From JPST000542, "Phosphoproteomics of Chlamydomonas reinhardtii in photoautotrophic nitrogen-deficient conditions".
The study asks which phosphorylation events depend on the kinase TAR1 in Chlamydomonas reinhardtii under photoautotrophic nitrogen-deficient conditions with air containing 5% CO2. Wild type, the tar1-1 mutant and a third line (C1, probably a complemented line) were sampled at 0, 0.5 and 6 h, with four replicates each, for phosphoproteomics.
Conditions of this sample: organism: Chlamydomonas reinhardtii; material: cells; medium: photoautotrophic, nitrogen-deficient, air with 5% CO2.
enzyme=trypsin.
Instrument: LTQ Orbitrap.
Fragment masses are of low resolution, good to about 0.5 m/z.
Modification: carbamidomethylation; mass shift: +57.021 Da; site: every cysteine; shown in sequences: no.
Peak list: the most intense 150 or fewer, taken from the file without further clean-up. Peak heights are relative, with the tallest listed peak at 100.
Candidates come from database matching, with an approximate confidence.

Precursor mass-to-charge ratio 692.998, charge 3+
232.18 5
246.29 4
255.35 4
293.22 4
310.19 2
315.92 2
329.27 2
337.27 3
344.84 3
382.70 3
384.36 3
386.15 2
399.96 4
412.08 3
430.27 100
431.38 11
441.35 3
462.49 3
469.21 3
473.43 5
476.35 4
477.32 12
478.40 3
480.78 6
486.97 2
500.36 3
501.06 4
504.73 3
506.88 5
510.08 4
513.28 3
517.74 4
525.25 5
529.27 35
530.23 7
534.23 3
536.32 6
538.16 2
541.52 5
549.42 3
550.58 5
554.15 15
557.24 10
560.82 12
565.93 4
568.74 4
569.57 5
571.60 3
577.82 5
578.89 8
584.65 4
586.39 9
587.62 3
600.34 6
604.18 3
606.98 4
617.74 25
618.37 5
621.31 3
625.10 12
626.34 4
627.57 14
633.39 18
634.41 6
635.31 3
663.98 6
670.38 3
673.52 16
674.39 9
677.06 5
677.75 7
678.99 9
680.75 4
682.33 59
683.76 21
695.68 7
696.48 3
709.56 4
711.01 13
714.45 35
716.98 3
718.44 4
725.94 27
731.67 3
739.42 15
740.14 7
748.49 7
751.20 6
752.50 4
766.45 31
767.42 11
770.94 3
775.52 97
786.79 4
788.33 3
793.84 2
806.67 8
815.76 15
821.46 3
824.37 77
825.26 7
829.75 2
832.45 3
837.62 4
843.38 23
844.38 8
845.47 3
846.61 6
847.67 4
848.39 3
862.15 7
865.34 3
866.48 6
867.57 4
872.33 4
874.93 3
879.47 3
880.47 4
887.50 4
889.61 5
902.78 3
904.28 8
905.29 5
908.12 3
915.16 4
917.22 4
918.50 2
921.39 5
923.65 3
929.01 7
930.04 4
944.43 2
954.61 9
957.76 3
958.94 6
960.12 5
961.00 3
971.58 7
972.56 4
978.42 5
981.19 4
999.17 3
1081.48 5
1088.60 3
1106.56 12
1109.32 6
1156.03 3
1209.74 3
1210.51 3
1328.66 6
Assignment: LRGNS[Phospho]AADLQQEGGAVPTGR
How sure: 0.99
Mods: phosphorylation on S5
Elemental formula: C81H138N29O33P
Monoisotopic mass: 2075.9749 Da
Bonds covered: 10 of 19
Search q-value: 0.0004
Annotation: y4 430.27; b16 2+ 824.37; b12 2+ 682.33; y5 529.27; y8 714.45; b15-H3PO4 2+ 725.94; b11 2+ 617.74; y9 843.38; b12-H3PO4 2+ 633.39; b12-H2O 2+ 673.52; b14 2+ 739.42; b10 2+ 554.15; b13 2+ 711.01; y10-H2O 2+ 477.32; b10 1106.56; y4 M+1 431.38; y9 M+1 844.38; y5 M+1 530.23; y10 971.58; y6 600.34; y2 232.18; b9 978.42; y10 M+1 972.56; b9-H3PO4 880.47; b8 865.34